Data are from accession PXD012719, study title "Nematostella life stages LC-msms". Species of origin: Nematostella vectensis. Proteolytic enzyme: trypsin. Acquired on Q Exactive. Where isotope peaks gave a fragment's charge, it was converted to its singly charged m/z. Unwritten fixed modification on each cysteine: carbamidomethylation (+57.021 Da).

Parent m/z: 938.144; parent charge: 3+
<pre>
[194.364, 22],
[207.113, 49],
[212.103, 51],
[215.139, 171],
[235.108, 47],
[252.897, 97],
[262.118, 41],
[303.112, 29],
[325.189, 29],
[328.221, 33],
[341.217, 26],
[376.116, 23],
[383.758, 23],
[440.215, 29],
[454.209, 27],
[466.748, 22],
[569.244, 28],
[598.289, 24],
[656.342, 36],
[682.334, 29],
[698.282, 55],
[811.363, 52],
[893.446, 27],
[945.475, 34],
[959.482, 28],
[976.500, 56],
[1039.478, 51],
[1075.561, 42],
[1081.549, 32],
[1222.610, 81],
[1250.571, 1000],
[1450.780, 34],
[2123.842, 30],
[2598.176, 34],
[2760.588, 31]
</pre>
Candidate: TIIYELQDVFNLLPNLDIEDFCK (confident)
Intensity explained: 72% | Bonds covered: 11 of 22 | Protein: 26S proteasome non-ATPase regulatory subunit 7 (NEMVEDRAFT_v1g161920, A7RRK5) | Organism: Nematostella vectensis | Cleavage: one end was not made by the enzyme | Residues the ladder does not order: T1-I2, Y4-D8, F10-L12, P14-N15, L16-D17, F21-K23
Ion assignments: int(PN) (212.103) | b2 (215.139) | int(FN) (262.118) | int(LPN) (325.189) | b3 (328.221) | int(NLL) (341.217) | int(PNLD) (440.215) | y3 (454.209) | y4 (569.244) | y11++ (682.334) | y5 (698.282) | y6 (811.363) | b8-NH3 (959.482) | b8 (976.500) | y8 (1039.478) | b9 (1075.561) | y10 (1250.571)